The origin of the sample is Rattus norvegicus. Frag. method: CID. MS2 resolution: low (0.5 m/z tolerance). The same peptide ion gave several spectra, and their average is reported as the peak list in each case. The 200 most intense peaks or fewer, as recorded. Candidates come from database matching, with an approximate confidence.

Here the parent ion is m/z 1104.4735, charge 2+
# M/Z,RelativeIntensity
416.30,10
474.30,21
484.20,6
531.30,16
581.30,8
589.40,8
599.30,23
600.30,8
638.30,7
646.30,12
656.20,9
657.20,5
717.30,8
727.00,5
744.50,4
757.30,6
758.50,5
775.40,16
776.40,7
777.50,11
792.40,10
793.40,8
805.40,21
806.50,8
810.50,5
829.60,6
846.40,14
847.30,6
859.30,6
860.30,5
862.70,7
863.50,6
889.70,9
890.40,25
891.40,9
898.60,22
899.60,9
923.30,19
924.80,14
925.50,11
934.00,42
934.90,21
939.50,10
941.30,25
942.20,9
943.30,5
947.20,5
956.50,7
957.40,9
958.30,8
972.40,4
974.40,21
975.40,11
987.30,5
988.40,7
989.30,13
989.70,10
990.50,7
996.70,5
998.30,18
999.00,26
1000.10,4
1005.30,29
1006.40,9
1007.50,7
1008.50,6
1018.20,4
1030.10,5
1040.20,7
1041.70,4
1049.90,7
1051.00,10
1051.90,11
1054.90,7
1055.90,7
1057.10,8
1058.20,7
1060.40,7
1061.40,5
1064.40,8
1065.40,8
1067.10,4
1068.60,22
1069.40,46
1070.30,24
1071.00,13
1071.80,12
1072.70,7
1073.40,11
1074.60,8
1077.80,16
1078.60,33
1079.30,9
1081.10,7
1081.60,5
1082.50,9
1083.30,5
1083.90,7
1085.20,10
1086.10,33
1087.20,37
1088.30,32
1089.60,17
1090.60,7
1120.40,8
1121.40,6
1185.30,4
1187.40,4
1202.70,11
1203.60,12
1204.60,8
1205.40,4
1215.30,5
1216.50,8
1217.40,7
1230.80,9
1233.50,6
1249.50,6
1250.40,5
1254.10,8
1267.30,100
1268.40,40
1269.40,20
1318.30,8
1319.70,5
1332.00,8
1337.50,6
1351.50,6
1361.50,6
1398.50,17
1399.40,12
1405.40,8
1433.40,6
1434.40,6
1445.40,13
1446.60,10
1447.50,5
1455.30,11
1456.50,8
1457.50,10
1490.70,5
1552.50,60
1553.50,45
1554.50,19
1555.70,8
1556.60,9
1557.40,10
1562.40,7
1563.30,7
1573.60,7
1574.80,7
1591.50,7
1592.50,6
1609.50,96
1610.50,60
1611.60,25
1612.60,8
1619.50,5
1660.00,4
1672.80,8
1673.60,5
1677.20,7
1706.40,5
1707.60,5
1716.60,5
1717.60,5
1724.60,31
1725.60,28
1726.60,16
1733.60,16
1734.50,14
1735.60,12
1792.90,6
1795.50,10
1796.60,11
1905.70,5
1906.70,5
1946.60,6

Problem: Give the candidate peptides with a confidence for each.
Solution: VLEAADGPGMFDDDEDDLQR (99%)

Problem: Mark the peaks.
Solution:
| m/z | ion |
|---|---|
| 416.30 | y3 |
| 484.20 | b5 |
| 531.30 | y4 |
| 599.30 | b6 |
| 600.30 | b6 isotope |
| 638.30 | b7-H2O |
| 646.30 | y5 |
| 656.20 | b7 |
| 757.30 | y6-H2O |
| 805.40 | y14^2+ |
| 862.70 | y15^2+ |
| 890.40 | y7 |
| 891.40 | y7 isotope |
| 923.30 | b10-H2O |
| 934.00 | y17^2+ |
| 941.30 | b10 |
| 942.20 | b10 isotope |
| 987.30 | y8-H2O |
| 998.30 | y18^2+ |
| 1005.30 | y8 |
| 1006.40 | y8 isotope |
| 1060.40 | a11 |
| 1120.40 | y9 |
| 1121.40 | y9 isotope |
| 1267.30 | y10 |
| 1268.40 | y10 isotope |
| 1398.50 | y11 |
| 1399.40 | y11 isotope |
| 1433.40 | b14 |
| 1434.40 | b14 isotope |
| 1552.50 | y13 |
| 1553.50 | y13 isotope |
| 1591.50 | y14-H2O |
| 1609.50 | y14 |
| 1610.50 | y14 isotope |
| 1724.60 | y15 |
| 1725.60 | y15 isotope |
| 1795.50 | y16 |
| 1796.60 | y16 isotope |
| 1905.70 | b18 |
| 1906.70 | b18 isotope |

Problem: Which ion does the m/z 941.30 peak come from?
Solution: The peak at m/z 941.30 is b10: the first 10 residues (VLEAADGPGM), charge 1+.

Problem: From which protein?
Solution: Ataxin-3 (Atxn3, O35815), residues 212 to 231.